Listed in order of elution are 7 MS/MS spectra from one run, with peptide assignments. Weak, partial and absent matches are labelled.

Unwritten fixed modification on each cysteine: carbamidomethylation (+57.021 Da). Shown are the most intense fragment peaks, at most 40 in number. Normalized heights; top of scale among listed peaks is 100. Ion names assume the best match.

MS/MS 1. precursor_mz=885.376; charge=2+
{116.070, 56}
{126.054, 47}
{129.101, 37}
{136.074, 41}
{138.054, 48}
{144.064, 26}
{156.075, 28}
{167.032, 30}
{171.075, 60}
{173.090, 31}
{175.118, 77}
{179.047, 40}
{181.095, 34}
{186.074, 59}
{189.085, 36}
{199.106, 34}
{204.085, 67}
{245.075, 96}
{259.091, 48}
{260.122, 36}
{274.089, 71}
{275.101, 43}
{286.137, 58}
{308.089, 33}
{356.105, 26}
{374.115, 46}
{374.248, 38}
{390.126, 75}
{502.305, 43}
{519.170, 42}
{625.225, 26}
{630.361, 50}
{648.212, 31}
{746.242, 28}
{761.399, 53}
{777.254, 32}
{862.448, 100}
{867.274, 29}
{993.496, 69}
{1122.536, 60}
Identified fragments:
- y1 +R, 175.118
- y3 +AK, 374.248
- y4 +Q, 502.305
- y5 +Q, 630.361
- y6 +M, 761.399
- y7 +T, 862.448
- y8 +M, 993.496
- y9 +E, 1122.536
- b2 +(pyro)-QY, 275.101
- b3 +D, 390.126
- b4 +E, 519.170
- b5 +E, 648.212
- b6 +E, 777.254
- int(DEE-H2O), 356.105
- int(DEE), 374.115
- imm Y, 136.074
Candidates, best first:
- (pyro)-QYDEEEMTMQQAKR (prob. 0.99)
Monoisotopic mass: 1768.7396 Da
Protein: Desmoglein-3 (DSG3, P32926)
Taxon: Homo sapiens
Precursor neutral mass: 1768.737 Da

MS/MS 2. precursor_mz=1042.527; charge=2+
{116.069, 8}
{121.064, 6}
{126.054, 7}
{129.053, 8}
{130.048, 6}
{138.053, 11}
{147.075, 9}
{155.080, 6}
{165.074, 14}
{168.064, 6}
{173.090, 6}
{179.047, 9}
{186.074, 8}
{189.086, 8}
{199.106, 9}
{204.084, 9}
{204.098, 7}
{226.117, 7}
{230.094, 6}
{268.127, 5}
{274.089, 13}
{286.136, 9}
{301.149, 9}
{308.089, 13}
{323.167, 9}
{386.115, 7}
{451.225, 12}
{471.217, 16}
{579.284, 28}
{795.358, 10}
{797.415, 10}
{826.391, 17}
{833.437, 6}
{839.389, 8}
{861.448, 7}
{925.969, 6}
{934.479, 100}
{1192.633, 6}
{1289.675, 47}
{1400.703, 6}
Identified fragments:
- y1 +Q, 147.075
- y2 +G, 204.098
- y8, 826.391
- y11 +PRL, 1192.633
- y12 +P, 1289.675
- y17²⁺, 934.479
- b7, 795.358
- y1-NH3, 130.048
- y13-NH3, 1400.703
- y17-NH3²⁺, 925.969
- a2, 189.086
- a3, 286.136
- int(PQ), 226.117
- int(PPQ), 323.167
- int(PPQQ), 451.225
- int(PPQQQ), 579.284
Candidates, best first:
- ESPPQQQPPRLPPEVEAGQ (prob. 0.90)
Monoisotopic mass: 2083.0334 Da
Protein: Furin (FURIN, P09958)
Taxon: Homo sapiens
Precursor neutral mass: 2083.039 Da

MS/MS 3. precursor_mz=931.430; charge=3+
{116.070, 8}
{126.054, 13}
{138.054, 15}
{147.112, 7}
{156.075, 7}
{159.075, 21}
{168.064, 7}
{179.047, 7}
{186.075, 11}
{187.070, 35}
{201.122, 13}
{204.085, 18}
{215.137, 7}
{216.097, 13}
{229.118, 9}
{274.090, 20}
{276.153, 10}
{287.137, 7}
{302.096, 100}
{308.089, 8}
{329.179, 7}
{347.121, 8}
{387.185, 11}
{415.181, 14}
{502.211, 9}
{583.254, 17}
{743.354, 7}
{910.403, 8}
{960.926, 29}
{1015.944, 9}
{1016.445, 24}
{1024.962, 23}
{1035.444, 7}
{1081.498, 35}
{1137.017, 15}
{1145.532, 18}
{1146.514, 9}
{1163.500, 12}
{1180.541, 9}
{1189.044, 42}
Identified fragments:
- y1 +K, 147.112
- y2 +E, 276.153
- y8, 1035.444
- y9 +Q, 1163.500
- y15²⁺, 910.403
- y16²⁺ +T, 960.926
- y17²⁺ +Q, 1024.962
- y18²⁺ +L, 1081.498
- y19²⁺ +Q, 1145.532
- y20²⁺ +S, 1189.044
- b2 +DA, 187.070
- b3 +D, 302.096
- b4 +L, 415.181
- b5 +S, 502.211
- b7 +QL, 743.354
- y3-H2O, 387.185
- y17-H2O²⁺, 1015.944
- y17-NH3²⁺, 1016.445
- y19-NH3²⁺, 1137.017
- a2, 159.075
- int(LS), 201.122
- int(SQ), 216.097
- int(DL), 229.118
- int(LSQ), 329.179
Candidates, best first:
- DADLSQLQTEVEEAVQECRNAEEK with an M+1 precursor (prob. 0.90)
Monoisotopic mass: 2790.2614 Da
Protein: Myosin-7 (MYH7, P12883)
Taxon: Homo sapiens
Precursor neutral mass: 2791.268 Da (M+1 peak)

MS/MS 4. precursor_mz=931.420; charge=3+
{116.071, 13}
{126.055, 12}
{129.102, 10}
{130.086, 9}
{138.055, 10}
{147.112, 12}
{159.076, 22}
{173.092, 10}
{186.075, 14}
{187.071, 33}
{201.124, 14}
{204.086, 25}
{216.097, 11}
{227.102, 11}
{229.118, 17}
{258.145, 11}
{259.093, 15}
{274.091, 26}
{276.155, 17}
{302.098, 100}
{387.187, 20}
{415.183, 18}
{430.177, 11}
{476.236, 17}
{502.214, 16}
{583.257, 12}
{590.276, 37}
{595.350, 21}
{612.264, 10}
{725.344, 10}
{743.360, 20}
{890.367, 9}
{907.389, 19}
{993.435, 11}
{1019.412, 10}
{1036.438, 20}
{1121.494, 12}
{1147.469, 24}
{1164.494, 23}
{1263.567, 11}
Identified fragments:
- y1 +K, 147.112
- y2 +E, 276.155
- y4 +AE, 476.236
- y7 +CRN(deam), 907.389
- y8 +E, 1036.438
- y9 +Q, 1164.494
- y10 +V, 1263.567
- b2 +DA, 187.071
- b3 +D, 302.098
- b4 +L, 415.183
- b5 +S, 502.214
- b7 +QL, 743.360
- y1-H2O, 129.102
- y1-NH3, 130.086
- y2-H2O, 258.145
- y3-H2O, 387.187
- y7-NH3, 890.367
- y8-NH3, 1019.412
- y9-NH3, 1147.469
- b6-H2O, 612.264
- b7-H2O, 725.344
- a2, 159.076
- int(LS), 201.124
- int(SQ), 216.097
- int(DL), 229.118
- int(EE), 259.093
Candidates, best first:
- DADLSQLQTEVEEAVQECRN(deam)AEEK (prob. 0.70)
- DADLSQLQTEVEEAVQECR(cit)NAEEK (prob. 0.30)
The fragments leave the site open.
Protein: Myosin-7 (MYH7, P12883)
Taxon: Homo sapiens
Precursor neutral mass: 2791.238 Da

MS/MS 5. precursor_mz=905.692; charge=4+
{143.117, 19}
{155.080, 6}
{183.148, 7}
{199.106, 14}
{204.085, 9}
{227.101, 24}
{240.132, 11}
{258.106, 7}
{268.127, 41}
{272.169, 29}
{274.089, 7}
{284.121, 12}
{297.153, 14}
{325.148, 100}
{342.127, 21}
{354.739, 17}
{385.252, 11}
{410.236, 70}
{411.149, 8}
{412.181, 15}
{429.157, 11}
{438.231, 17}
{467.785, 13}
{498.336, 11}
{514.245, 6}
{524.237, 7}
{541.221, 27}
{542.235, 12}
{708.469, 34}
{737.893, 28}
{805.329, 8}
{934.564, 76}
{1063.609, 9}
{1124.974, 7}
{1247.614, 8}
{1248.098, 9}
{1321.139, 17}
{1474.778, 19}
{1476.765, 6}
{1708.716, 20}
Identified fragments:
- y2 +PR, 272.169
- y3 +I, 385.252
- y4 +L, 498.336
- y6 +PI, 708.469
- y6²⁺, 354.739
- y8 +PE, 934.564
- y8²⁺, 467.785
- y9 +E, 1063.609
- y13, 1474.778
- y13²⁺, 737.893
- y23²⁺, 1321.139
- b3 +(pyro)-QGV, 268.127
- b4 +G, 325.148
- b5 +I, 438.231
- a3, 240.132
- a4, 297.153
- a5, 410.236
- int(PG), 155.080
- int(PE-CO), 199.106
- int(PE), 227.101
- int(EQ), 258.106
- int(PGE), 284.121
- int(PED), 342.127
- int(PGEQ), 412.181
- int(PEDS), 429.157
- int(PGEQE), 541.221
Candidates, best first:
- (pyro)-QGVGIPEDSIFTMADRGECVPGEQEPEPILIPR (prob. 0.90)
Monoisotopic mass: 3618.7334 Da
Protein: Protein AMBP (AMBP, P02760)
Taxon: Homo sapiens
Precursor neutral mass: 3618.739 Da

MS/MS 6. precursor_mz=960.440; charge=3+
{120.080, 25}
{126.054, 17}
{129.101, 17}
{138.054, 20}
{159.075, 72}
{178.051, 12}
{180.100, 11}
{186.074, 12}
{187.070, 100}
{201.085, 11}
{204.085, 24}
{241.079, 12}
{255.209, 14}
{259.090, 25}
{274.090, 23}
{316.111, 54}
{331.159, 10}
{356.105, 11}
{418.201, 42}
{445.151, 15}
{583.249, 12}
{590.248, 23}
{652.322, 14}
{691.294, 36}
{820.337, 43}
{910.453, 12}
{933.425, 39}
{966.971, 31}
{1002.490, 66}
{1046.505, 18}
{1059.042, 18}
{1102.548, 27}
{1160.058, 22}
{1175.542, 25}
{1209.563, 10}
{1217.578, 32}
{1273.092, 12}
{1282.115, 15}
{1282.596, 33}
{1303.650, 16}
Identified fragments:
- y3 +NRE, 418.201
- y5 +GD, 590.248
- y6 +T, 691.294
- y7 +E, 820.337
- y8 +L, 933.425
- y9 +L, 1046.505
- y10 +E, 1175.542
- y11 +K, 1303.650
- y11²⁺, 652.322
- y17²⁺, 966.971
- y18²⁺ +A, 1002.490
- y20²⁺ +SL, 1102.548
- y21²⁺ +D, 1160.058
- y22²⁺ +D, 1217.578
- b2 +DA, 187.070
- b3 +E, 316.111
- b4 +E, 445.151
- y23-H2O²⁺, 1273.092
- a2, 159.075
- int(AE), 201.085
- int(EE-H2O), 241.079
- int(EE), 259.090
Candidates, best first:
- DAEEDDSLANSSDLLKELLETGDNRE with an M+1 precursor (prob. 0.90)
Monoisotopic mass: 2877.2999 Da
Protein: Proenkephalin-A (PENK, P01210)
Taxon: Homo sapiens
Precursor neutral mass: 2878.298 Da (M+1 peak)

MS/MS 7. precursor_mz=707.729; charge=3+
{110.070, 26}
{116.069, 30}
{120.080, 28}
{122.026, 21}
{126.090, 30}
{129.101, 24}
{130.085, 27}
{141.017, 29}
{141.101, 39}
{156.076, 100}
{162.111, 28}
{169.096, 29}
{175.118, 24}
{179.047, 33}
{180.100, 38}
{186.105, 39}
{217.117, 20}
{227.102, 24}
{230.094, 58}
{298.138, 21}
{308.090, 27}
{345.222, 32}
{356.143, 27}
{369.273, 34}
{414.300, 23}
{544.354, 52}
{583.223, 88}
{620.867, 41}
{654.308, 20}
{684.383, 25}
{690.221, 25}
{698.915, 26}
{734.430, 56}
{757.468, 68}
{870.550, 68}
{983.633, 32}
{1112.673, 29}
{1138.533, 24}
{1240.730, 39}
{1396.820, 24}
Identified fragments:
- y1 +R, 175.118
- y3 +GI, 345.222
- y5 +AK, 544.354
- y7 +NV, 757.468
- y8 +L, 870.550
- y9 +I, 983.633
- y10 +E, 1112.673
- y12 +GA, 1240.730
- y12²⁺, 620.867
- y14 +GV, 1396.820
- y14²⁺, 698.915
- y15²⁺ +A, 734.430
- b2 +AP, 169.096
- b3 +E, 298.138
- b6 +ENI, 654.308
- b12, 1138.533
- a2, 141.101
- int(PE), 227.102
- int(PEE), 356.143
Candidates, best first:
- APEENIAGVGAEILNVAKGIR (prob. 0.99)
Monoisotopic mass: 2120.1590 Da
Protein: Collagen alpha-1(XVIII) chain (COL18A1, P39060)
Taxon: Homo sapiens
Precursor neutral mass: 2120.165 Da

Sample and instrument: The material is from Homo sapiens. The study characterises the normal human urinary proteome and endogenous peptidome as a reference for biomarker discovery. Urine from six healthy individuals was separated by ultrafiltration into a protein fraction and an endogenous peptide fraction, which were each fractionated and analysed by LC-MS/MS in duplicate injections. Experimental condition: material: urine; clinical group: healthy; extract: endogenous peptide fraction (ultrafiltrate); fraction: fraction 6; method: LC-MS/MS, Q Exactive. Tandem mass spectra were obtained by HCD.